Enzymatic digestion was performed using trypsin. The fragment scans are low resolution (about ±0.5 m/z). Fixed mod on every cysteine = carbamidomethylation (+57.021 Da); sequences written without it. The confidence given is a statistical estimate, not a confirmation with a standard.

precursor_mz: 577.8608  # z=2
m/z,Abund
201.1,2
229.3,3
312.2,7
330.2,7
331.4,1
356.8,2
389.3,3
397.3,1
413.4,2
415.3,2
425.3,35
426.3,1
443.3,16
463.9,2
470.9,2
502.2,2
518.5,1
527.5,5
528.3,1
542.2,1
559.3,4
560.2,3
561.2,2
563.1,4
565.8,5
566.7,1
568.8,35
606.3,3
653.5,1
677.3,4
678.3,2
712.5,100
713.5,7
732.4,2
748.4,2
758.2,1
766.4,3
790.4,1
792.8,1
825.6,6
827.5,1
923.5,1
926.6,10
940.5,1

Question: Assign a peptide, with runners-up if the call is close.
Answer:
#1 DLTIPLITIR (0.99)

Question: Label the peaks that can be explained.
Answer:
- 712.5: y6
- 568.8: parent-H2O++
- 425.3: b4-H2O
- 443.3: b4
- 926.6: y8
- 330.2: b3
- 312.2: b3-H2O
- 713.5: y6 isotope
- 825.6: y7
- 389.3: y3
- 766.4: b7
- 229.3: b2
- 201.1: a2
- 426.3: b4-H2O isotope

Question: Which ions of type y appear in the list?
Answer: y3, y6, y7 and y8.

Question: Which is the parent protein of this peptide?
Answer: Uncharacterized protein (A0A8W8JKU3), residues 226 to 235; number of other genes with the same peptide: 5.

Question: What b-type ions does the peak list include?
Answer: b2, b3, b4 and b7.

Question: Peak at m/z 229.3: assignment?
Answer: For m/z 229.3, the assignment is b2: the first 2 residues (DL), charge 1+.